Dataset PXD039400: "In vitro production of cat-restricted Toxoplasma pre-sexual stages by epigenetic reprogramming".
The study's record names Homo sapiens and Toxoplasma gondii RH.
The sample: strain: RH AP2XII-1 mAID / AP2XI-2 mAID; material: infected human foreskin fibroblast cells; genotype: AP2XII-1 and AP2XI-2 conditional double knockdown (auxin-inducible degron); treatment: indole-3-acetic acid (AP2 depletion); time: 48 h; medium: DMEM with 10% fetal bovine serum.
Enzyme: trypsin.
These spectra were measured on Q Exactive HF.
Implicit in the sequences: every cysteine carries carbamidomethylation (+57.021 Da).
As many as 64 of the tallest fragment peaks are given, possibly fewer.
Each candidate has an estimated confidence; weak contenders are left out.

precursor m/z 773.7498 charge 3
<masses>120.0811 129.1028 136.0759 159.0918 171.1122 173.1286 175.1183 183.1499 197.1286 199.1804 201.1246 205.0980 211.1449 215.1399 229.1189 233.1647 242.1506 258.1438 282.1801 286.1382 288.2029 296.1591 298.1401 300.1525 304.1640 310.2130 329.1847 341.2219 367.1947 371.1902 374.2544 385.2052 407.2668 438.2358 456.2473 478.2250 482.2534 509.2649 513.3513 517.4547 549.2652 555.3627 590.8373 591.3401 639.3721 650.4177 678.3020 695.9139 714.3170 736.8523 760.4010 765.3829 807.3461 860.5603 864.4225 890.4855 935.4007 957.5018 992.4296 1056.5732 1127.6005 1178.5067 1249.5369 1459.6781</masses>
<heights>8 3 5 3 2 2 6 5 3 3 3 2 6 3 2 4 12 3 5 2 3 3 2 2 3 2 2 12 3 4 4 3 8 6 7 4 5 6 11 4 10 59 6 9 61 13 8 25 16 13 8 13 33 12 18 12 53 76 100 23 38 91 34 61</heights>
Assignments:
m/z 175.1183: y1 +R
m/z 304.1640: y2 +E
m/z 478.2250: y4 +SS
m/z 549.2652: y5 +A
m/z 678.3020: y6 +E
m/z 807.3461: y7 +E
m/z 935.4007: y9 +GA
m/z 992.4296: y10 +G
m/z 1178.5067: y11 +W
m/z 1249.5369: y12 +A
m/z 1459.6781: y14 +PL
m/z 242.1506: b2 +LQ
m/z 341.2219: b3 +V
m/z 650.4177: b6 +LPV
m/z 860.5603: b8 +PL
m/z 183.1499: internal LP-CO
m/z 197.1286: internal PV
m/z 211.1449: internal LP
m/z 282.1801: internal PLA
m/z 310.2130: internal VLP
m/z 407.2668: internal LPVP
m/z 159.0918: immonium W
Peptide call: LQVLPVPLPLAWGGAEEASSER [99%]
Precursor mass error: +0.2 ppm | Intensity explained: 50% | Cleavages seen: 14 of 21 | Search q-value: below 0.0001